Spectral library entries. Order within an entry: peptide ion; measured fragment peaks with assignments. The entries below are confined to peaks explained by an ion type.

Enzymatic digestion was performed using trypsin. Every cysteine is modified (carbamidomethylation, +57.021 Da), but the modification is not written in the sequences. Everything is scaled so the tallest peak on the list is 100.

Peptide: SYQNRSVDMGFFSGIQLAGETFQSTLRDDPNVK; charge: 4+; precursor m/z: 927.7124
- m=86.096 h=9 (imm. L/I)
- m=120.079 h=41 (imm. F)
- m=147.115 h=8 (y1)
- m=246.182 h=14 (y2)
- m=292.131 h=10 (int(YQ))
- m=304.100 h=8 (int(DMG))
- m=440.254 h=14 (y4-NH3)
- m=457.278 h=100 (y4)
- m=572.310 h=12 (y5)
- m=649.299 h=9 (b5)
- m=779.862 h=9 (b14-H2O^2+)
- m=807.414 h=8 (a7)
- m=825.430 h=10 (y7-H2O)
- m=835.414 h=21 (b7)
- m=889.453 h=20 (y16^2+)
- m=945.981 h=12 (y17^2+)
- m=950.436 h=42 (b8)
- m=1001.496 h=9 (b18^2+)
- m=1010.029 h=8 (y18^2+)
- m=1057.575 h=10 (y9)
- m=1081.505 h=21 (b9)
- m=1095.076 h=10 (y20^2+)
- m=1136.534 h=8 (b21-NH3^2+)
- m=1144.609 h=22 (y10)
- m=1257.579 h=30 (a11)
- m=1272.635 h=9 (y11)
- m=1285.558 h=19 (b11)
- m=1432.653 h=10 (b12)
- m=1706.864 h=33 (y15)
- m=1759.843 h=9 (y16-H2O)
Confidence in the match: very strong

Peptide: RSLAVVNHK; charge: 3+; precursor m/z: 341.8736
- m=72.082 h=88 (imm. V)
- m=84.081 h=11 (imm. K-NH3)
- m=86.097 h=11 (imm. L/I)
- m=110.072 h=19 (imm. H)
- m=129.102 h=7 (y1-H2O)
- m=147.112 h=4 (y1)
- m=244.140 h=6 (b2)
- m=266.161 h=7 (y2-H2O)
- m=284.173 h=8 (y2)
- m=298.681 h=5 (y5^2+)
- m=351.177 h=7 (int(VNH))
- m=357.224 h=44 (b3)
- m=381.188 h=5 (y3-NH3)
- m=398.215 h=15 (y3)
- m=400.268 h=21 (a4)
- m=428.262 h=100 (b4)
- m=480.257 h=3 (y4-NH3)
- m=497.284 h=36 (y4)
- m=499.334 h=12 (a5)
- m=527.331 h=20 (b5)
- m=596.348 h=9 (y5)
Confidence in the match: very strong

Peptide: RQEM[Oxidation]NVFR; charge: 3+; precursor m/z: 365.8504
- m=84.045 h=15 (imm. E-H2O)
- m=87.056 h=4 (imm. N)
- m=102.055 h=6 (imm. E)
- m=120.081 h=17 (imm. F)
- m=157.107 h=4 (y1-H2O)
- m=158.093 h=2 (y1-NH3)
- m=175.119 h=31 (y1)
- m=268.141 h=2 (b2-NH3)
- m=285.167 h=25 (b2)
- m=305.161 h=8 (y2-NH3)
- m=322.188 h=100 (y2)
- m=386.215 h=4 (a3)
- m=396.201 h=2 (b3-H2O)
- m=414.209 h=30 (b3)
- m=421.257 h=20 (y3)
- m=518.273 h=13 (y4-NH3)
- m=535.298 h=24 (y4)
- m=561.243 h=7 (b4)
- m=611.289 h=4 (b5-CH4SO)
- m=675.286 h=11 (b5)
Confidence in the match: very strong